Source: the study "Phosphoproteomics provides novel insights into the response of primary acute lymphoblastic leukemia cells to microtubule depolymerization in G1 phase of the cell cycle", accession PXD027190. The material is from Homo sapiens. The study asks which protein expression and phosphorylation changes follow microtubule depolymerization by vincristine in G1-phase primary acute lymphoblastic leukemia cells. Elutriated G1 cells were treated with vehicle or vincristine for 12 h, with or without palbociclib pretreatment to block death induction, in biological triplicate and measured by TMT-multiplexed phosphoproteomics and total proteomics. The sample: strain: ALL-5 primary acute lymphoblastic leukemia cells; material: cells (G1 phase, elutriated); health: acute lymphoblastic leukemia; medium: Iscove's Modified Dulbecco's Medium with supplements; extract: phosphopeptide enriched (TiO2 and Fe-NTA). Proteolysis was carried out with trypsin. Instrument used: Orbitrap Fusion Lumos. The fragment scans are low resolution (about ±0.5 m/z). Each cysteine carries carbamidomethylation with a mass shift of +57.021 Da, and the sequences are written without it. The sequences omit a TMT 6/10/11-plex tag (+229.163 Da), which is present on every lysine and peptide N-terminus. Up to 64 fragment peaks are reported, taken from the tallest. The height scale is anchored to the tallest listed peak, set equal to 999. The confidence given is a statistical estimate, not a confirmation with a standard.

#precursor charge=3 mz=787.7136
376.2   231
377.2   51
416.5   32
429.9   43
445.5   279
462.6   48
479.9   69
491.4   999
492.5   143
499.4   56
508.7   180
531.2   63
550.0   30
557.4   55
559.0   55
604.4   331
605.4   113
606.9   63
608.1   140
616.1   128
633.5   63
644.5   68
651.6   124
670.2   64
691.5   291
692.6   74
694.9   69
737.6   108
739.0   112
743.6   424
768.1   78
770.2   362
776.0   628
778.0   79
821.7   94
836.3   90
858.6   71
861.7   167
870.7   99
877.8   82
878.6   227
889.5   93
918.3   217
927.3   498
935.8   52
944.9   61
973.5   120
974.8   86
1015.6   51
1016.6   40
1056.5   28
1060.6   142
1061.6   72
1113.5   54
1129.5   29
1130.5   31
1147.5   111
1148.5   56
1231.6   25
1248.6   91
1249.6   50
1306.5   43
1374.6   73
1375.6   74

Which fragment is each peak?
ion	m/z
y(1) +K	376.2
y(2) +D	491.4
y(3) +I	604.4
y(4) +S	691.5
y(6) +PT	889.5
y(6)^2	445.5
y(7) +S[+79.9663]	1056.5
y(8) +G	1113.5
y(8)^2	557.4
y(9)^2 +T	608.1
y(10)^2 +S	651.6
y(11)^2 +S	694.9
b(5)	858.6
b(7) +DS	1060.6
b(8) +S	1147.5
b(9) +T	1248.6
b(13)^2	836.3
y(7)-H3PO4^2	479.9
y(8)-H3PO4	1015.6
y(8)-H3PO4^2	508.7
y(9)-H3PO4^2	559.0
y(12)-H2O^2	743.6
y(13)-H3PO4^2	739.0
b(8)-H2O	1129.5
b(9)-H2O^2	616.1
b(11)-H3PO4	1374.6
b(15)-H2O^2	927.3
b(6) or y(16)^2	973.5
y(1) M+1	377.2
y(2) M+1	492.5
y(3) M+1	605.4
y(4) M+1	692.6
y(8)-H3PO4 M+1	1016.6
b(7) M+1	1061.6
b(8) M+1	1148.5
b(9) M+1	1249.6
b(11)-H3PO4 M+1	1375.6

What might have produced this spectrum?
{"WLEEADSSTGS[+79.9663]PTSIDK": "confident, 98%"}

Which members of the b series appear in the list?
b5, b7, b8, b9 and b13.